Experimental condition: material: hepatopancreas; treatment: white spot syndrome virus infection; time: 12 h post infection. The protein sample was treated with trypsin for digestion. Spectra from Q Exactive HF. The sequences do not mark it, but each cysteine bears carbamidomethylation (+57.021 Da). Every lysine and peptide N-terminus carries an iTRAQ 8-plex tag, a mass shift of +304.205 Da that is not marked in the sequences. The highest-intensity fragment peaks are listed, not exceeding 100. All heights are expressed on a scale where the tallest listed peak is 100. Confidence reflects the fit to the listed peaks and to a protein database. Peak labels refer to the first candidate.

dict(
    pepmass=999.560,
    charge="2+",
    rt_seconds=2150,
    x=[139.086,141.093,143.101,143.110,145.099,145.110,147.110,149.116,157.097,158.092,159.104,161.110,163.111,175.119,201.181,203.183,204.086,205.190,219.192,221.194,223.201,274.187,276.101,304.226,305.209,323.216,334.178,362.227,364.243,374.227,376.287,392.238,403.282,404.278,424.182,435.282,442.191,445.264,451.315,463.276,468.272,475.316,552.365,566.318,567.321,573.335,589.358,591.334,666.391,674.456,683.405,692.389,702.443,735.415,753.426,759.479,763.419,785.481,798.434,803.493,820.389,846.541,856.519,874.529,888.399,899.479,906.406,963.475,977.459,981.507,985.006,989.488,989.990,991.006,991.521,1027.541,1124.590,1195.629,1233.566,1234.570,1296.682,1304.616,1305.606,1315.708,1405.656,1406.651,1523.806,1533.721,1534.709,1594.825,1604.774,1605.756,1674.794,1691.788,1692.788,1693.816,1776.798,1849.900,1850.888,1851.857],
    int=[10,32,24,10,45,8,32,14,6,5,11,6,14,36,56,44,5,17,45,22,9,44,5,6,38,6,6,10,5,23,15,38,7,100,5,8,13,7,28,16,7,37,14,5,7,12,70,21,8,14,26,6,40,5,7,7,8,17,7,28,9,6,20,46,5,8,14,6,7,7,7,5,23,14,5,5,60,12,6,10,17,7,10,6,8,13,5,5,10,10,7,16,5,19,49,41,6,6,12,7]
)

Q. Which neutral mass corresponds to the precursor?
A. Subtract 1.00728 from the m/z and multiply the result by 2: 1997.105 Da.

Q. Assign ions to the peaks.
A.
mz,ion
404.278,b1
589.358,b3
1124.590,y8
874.529,b6
702.443,b4
475.316,b2
451.315,y1
803.493,b5
683.405,y3
856.519,b6-H2O
785.481,b5-H2O
1296.682,y10
376.287,a1
552.365,y2
442.191,PGATD internal
1195.629,y9
1594.825,y13
899.479,y5
798.434,y4
1315.708,b11
1027.541,y7
1523.806,y12

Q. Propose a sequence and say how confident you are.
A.
  VANITAPGATDMTK 0.99

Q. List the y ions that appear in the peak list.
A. y1, y2, y3, y4, y5, y7, y8, y9, y10, y12 and y13.